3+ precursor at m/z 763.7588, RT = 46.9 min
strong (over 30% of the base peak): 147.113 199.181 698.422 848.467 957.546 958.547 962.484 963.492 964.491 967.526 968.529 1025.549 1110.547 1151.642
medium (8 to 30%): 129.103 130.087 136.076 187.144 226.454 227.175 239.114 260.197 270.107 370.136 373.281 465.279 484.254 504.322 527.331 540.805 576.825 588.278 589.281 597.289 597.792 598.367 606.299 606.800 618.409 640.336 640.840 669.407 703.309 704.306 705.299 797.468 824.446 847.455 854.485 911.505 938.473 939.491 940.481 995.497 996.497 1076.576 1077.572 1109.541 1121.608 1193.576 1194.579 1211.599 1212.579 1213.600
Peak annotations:
ion	m/z
b11+	1151.64
y13+	1025.55
y12+	968.53
b9+	967.53
b6+	698.42
y7+	669.41
y5+	527.33
internal PGD	270.11
y14-NH3+	1121.61
y6+	598.37
y9+	797.47
b10++	540.81
y11+	911.51
y10+	854.49
Best match: RLEVSLPGDLAIGGGGGAAAPGVVR
Reliability: 0.99
PTMs: none

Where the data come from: Experimental condition: organism: Mycobacterium smegmatis; material: cell lysate immunoprecipitate; treatment: anti-FLAG pull-down; time: 12 h growth. Protease for the digest: trypsin. Setup: orbitrap, HCD.